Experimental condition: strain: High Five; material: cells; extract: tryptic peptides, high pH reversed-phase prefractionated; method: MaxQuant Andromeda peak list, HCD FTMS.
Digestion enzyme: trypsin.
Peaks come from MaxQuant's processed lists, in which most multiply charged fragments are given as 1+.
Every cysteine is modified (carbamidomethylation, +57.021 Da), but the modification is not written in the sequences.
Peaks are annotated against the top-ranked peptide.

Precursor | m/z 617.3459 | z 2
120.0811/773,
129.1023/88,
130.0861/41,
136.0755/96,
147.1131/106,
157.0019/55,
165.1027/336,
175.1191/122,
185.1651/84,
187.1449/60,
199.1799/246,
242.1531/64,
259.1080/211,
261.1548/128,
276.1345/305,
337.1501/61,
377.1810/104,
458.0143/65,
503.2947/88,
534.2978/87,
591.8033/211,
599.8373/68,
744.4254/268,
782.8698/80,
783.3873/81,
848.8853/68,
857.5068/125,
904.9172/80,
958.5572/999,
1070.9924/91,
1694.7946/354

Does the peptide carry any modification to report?
Nope.

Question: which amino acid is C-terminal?
It is lysine (K).

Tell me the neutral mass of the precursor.
1232.677 Da, from (m/z − 1.00728) × 2.

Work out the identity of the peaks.
147.11 is y1 +K, 261.15 is y2 +N, 744.43 is y6, 857.51 is y7 +L, 958.56 is y8 +T, 276.13 is b2 +FQ, 377.18 is b3 +T, 129.10 is y1-H2O, 130.09 is y1-NH3, 259.11 is b2-NH3, 120.08 is F immonium

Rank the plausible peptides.
FQTLLQELNK
P(correct): 99%
Also possible: nothing close

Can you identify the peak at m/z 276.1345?
The ion b2 gives the peak at m/z 276.1345; it corresponds to the first 2 residues (FQ), charge 1+.

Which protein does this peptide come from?
F-box only protein 28 (LOC118268114, A0A2H1W3B5, Spodoptera frugiperda), residues 374 to 383 (not unique: other genes encoding it, 1).

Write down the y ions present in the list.
y1, y2, y6, y7 and y8.

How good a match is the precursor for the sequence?
Computed m/z 617.3455, giving +0.6 ppm error.